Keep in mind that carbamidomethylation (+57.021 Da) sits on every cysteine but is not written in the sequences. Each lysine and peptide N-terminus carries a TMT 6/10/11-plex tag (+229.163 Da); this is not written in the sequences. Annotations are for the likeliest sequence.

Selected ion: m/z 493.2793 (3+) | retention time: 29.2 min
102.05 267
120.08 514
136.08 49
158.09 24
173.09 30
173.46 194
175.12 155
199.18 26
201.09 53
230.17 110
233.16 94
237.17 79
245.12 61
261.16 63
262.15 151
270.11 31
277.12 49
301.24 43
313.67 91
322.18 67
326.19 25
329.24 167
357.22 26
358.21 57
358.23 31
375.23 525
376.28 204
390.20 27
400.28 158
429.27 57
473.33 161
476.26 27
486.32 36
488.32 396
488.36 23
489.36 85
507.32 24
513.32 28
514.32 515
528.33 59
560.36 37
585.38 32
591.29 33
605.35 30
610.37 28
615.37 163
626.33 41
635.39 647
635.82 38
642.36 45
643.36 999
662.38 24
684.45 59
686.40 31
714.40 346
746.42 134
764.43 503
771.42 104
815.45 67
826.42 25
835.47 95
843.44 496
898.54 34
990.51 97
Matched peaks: 175.12 = y1 +R, 262.15 = y2 +S, 375.23 = y3 +L, 488.32 = y4 +I, 635.39 = y5 +F, 764.43 = y6 +E, 835.47 = y7 +A, 329.24 = b1 +V, 400.28 = b2 +A, 514.32 = b3 +N, 643.36 = b4 +E, 714.40 = b5 +A, 843.44 = b6 +E, 990.51 = b7 +F, 158.09 = y1-17, 245.12 = y2-17, 357.22 = y3-18, 358.21 = y3-17, 746.42 = y6-18, 626.33 = b4-17, 826.42 = b6-17, 301.24 = a1, 486.32 = a3, 615.37 = a4, 686.40 = a5, 815.45 = a6, 173.09 = int EA-28, 201.09 = int EA, 233.16 = int FI-28, 261.16 = int FI, 277.12 = int EF, 390.20 = int EFI, 102.05 = imm. E, 120.08 = imm. F, 230.17 = cleaved tag
Likeliest peptide: VANEAEFILSR
Confidence: very strong, 99%
Could also be: none found
Formula: C63[13C]4H109N16[15N]O20; Share of listed intensity explained: 81%; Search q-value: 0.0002; Source protein: Lipopolysaccharide-responsive and beige-like anchor protein (LRBA, P50851); Observed mass: 1476.816 Da

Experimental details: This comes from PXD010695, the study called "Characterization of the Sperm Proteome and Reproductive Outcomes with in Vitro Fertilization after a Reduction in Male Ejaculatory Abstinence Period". Species: Homo sapiens. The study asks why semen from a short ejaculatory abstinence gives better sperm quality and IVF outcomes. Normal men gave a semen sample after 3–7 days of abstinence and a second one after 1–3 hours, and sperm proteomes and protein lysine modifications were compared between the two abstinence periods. Sample details: material: sperm from semen; clinical group: normal. Protein cleavage by trypsin. Measured on Orbitrap Fusion (HCD).